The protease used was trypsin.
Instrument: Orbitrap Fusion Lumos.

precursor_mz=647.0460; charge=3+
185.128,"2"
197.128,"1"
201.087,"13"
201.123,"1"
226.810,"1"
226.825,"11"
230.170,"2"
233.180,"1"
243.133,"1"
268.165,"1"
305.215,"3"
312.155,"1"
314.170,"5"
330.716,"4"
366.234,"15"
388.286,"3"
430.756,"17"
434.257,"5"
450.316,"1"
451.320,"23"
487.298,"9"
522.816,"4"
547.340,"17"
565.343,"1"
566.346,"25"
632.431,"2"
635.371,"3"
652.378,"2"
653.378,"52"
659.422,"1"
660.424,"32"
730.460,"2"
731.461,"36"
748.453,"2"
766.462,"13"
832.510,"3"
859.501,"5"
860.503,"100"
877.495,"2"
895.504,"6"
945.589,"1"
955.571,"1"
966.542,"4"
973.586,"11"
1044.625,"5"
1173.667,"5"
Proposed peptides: {"(tmtpro)-ELLAEIAELSDK(tmtpro)": 0.99}
Modifications: a TMTpro tag on the N-terminus and a TMTpro tag on K12
Elemental formula: C74[13C]14H149N15[15N]4O28
Error: -0.5 ppm
Explained intensity: 82%
Backbone bonds with an ion: 11 of 11
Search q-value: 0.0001
Peak assignments: 860.503 b(5) | 653.378 y(3) | 731.461 b(4) | 660.424 b(3) | 566.346 y(2) | 451.320 y(1) | 547.340 b(2) | 766.462 y(4) | 201.087 int(AE) | 973.586 b(6) | 895.504 y(5) | 434.257 b(1) | 1044.625 b(7) | 314.170 int(LAE) | 1173.667 b(8) | 966.542 y(6) | 832.510 a(5) | 305.215 whole tag | 635.371 y(3)-H2O | 185.128 int(LA) | 877.495 y(5)-H2O | 632.431 a(3) | 748.453 y(4)-H2O | 201.123 int(LS) | 243.133 int(EI) | 945.589 a(6) | 955.571 b(6)-H2O